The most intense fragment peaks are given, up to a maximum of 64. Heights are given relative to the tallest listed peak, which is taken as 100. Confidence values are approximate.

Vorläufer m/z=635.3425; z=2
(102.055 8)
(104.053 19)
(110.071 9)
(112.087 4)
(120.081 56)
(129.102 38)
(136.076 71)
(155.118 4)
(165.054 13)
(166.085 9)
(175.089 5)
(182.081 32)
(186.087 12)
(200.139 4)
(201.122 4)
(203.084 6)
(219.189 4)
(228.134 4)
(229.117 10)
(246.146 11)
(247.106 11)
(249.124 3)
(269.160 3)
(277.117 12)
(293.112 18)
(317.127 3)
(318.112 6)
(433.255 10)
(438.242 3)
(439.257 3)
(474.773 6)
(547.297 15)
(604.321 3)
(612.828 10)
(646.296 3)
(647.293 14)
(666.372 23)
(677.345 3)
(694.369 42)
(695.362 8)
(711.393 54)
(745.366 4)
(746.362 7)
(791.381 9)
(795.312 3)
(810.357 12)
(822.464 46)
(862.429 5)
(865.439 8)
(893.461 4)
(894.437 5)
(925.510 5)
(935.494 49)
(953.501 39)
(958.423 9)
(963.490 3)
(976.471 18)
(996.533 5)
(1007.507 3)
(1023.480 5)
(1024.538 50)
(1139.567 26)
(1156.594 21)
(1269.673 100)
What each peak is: 246.146 [y2 +NL], 433.255 [b3 +RYI], 547.297 [b4 +N], 694.369 [b5 +F], 822.464 [b6 +K], 953.501 [b7 +M], 1024.538 [b8 +A], 228.134 [y2-H2O], 229.117 [y2-NH3], 677.345 [b5-NH3], 935.494 [b7-H2O], 1007.507 [b8-NH3], 666.372 [a5], 925.510 [a7], 1269.673 [precursor], 175.089 [internal-MA-CO], 186.087 [internal-AN], 203.084 [internal-MA], 317.127 [internal-MAN], 104.053 [imm M], 112.087 [imm R-NH3], 120.081 [imm F], 136.076 [imm Y]
Putative peptide: RYINFKMANL, confident
Modified residues: none; Calculated mass: 1268.6700 Da; Cleavages seen: 6 of 9; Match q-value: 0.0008; Measured neutral mass: 1268.670 Da

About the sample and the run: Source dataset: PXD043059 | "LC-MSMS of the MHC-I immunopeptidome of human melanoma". The origin of the sample is Homo sapiens. Conditions of this sample: extract: MHC class I immunoprecipitated peptides. The analysis was done without digesting the sample with a protease. Acquired on orbitrap.